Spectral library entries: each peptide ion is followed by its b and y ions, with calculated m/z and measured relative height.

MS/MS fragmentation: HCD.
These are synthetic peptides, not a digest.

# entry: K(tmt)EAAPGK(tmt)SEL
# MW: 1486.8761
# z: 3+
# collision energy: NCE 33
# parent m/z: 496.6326
mass/charge	RA	annotation
132.102	1	y1
244.158	2	b2++
279.676	3	b3++
315.195	1	b4++
430.258	100	y6++
465.777	4	y7++
558.345	59	b3
570.861	5	b7++
614.377	2	b8++
629.382	45	b4
678.898	2	b9++
705.434	2	y4
762.456	8	y5
859.509	39	y6

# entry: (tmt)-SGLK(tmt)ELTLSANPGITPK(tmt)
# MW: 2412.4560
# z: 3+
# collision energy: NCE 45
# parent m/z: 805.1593
mass/charge	RA	annotation
237.168	4	y2++
317.202	9	b1
374.224	7	b2
376.276	35	y1
422.786	4	b4++
473.328	100	y2
487.308	39	b3
543.850	22	b6++
574.376	18	y3
594.374	32	b7++
650.916	13	b8++
687.460	6	y4
694.432	13	b9++
720.935	3	y12++
729.950	3	b10++
744.482	7	y5
786.972	6	b11++
841.534	11	y6
844.566	7	b4
955.577	1	y7
973.608	12	b5
1086.692	6	b6
1187.740	5	b7
1300.824	2	b8
1387.856	2	b9
1572.936	1	b11

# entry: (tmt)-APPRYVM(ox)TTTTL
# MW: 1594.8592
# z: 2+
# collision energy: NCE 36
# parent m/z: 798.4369
mass/charge	RA	annotation
132.102	4	y1
233.150	28	y2
301.207	100	b1
334.197	6	y3
398.260	5	b2
457.276	6	b6++
530.794	2	b7++
581.318	2	b8++
631.842	7	b9++
648.337	1	y11++
682.366	8	b10++
732.890	5	b11++
814.477	1	b5
913.546	3	b6
1101.561	1	y9
1262.677	2	b9
1295.666	9	y11

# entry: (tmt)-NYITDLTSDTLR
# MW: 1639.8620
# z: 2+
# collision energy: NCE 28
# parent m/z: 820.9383
mass/charge	RA	annotation
175.119	38	y1
288.203	6	y2
344.213	41	b1
389.251	100	y3
504.278	3	y4
507.276	36	b2
591.310	6	y5
620.361	32	b3
692.357	7	y6
721.408	10	b4
805.441	76	y7
836.435	79	b5
949.519	10	b6
1021.516	17	y9
1050.567	6	b7
1134.600	10	y10
1252.626	19	b9
1297.663	9	y11
1353.674	2	b10
1466.758	3	b11

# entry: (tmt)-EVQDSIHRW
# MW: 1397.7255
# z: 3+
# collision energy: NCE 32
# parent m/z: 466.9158
mass/charge	RA	annotation
205.097	6	y1
249.632	27	y3++
306.174	6	y4++
349.690	7	y5++
359.213	39	b1
361.198	18	y2
458.281	65	b2
498.257	100	y3
586.340	24	b3
597.825	5	b8++
611.341	27	y4
698.373	28	y5
701.367	63	b4
788.399	35	b5
813.400	31	y6
901.483	5	b6
941.459	3	y7

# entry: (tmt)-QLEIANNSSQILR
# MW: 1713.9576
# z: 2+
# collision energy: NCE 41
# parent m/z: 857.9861
mass/charge	RA	annotation
175.119	68	y1
288.203	10	y2
358.229	95	b1
401.287	8	y3
471.313	36	b2
529.346	5	y4
600.355	100	b3
616.378	8	y5
703.410	10	y6
713.440	42	b4
784.477	31	b5
817.453	9	y7
898.520	17	b6
931.496	9	y8
1002.533	18	y9
1012.562	9	b7
1099.594	4	b8
1115.617	22	y10
1186.627	5	b9
1244.659	12	y11
1314.685	2	b10
1357.743	15	y12
1540.853	8	b12

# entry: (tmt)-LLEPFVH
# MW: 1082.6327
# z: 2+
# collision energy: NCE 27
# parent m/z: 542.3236
mass/charge	RA	annotation
156.077	100	y1
255.145	18	y2
343.254	5	b1
402.214	1	y3
456.338	4	b2
499.266	11	y4
585.381	34	b3
682.434	3	b4
829.502	36	b5
928.570	53	b6

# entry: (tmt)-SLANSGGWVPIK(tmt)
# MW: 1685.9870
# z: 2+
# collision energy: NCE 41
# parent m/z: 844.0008
mass/charge	RA	annotation
317.202	57	b1
376.276	69	y1
430.286	46	b2
489.360	11	y2
501.323	31	b3
586.413	100	y3
615.366	24	b4
685.481	10	y4
702.398	10	b5
759.420	13	b6
816.441	45	b7
928.582	1	y6
1002.521	22	b8
1072.635	1	y8
1101.589	8	b9

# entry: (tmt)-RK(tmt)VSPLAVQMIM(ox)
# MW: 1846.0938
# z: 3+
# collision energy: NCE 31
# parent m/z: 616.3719
mass/charge	RA	annotation
166.053	43	y1
279.137	21	y2
410.178	4	y3
570.387	4	b6++
605.905	16	b7++
655.440	27	b8++
719.469	100	b9++
784.989	63	b10++
841.531	17	b11++

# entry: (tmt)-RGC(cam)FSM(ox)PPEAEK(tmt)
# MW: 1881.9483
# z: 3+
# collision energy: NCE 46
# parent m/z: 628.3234
mass/charge	RA	annotation
193.639	6	b1++
222.150	5	b2++
302.165	16	b3++
375.700	18	b4++
376.276	81	y1
386.271	16	b1
401.729	20	y5++
419.216	89	b5++
443.293	14	b2
450.255	14	y6++
492.733	14	b6++
505.318	48	y2
541.260	3	b7++
567.289	2	y8++
576.355	100	y3
603.323	9	b3
654.307	2	b9++
705.398	73	y4
750.392	16	b4
802.451	84	y5
837.424	45	b5
899.504	23	y6
984.459	5	b6